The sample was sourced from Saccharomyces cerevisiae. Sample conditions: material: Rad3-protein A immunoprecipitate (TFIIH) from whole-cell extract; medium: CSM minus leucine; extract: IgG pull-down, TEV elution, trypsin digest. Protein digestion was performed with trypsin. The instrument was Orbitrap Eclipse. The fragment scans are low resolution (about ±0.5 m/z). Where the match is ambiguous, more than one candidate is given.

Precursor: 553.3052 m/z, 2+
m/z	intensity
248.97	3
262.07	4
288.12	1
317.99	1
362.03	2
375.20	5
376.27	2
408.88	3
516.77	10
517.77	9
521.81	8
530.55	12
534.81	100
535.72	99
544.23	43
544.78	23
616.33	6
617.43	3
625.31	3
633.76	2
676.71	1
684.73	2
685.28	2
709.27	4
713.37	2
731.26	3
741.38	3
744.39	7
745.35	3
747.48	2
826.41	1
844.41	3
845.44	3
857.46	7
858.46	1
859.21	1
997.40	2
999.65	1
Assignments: {"262.07": "y2", "375.20": "y3", "616.33": "y5", "744.39": "y6", "857.46": "y7", "248.97": "b2", "731.26": "b6", "844.41": "b7", "713.37": "b6-H2O", "826.41": "b7-H2O", "544.23": "p-H2O++", "376.27": "y3 iso1", "745.35": "y6 iso1", "858.46": "y7 iso1"}
Suggested sequence: M(+15.99)TLQQIISR (confidence 99%)
Elemental formula: C46H84N14O15S
Theoretical neutral mass: 1104.5961 Da
Precursor mass error: -0.3 ppm
Intensity explained: 23%
Bond coverage: 5 of 8
Source protein: General transcription and DNA repair factor IIH subunit TFB1 (TFB1, P32776)
Protein's organism: Saccharomyces cerevisiae
Order taken from the database: M1-T2, Q5-I6, S8-R9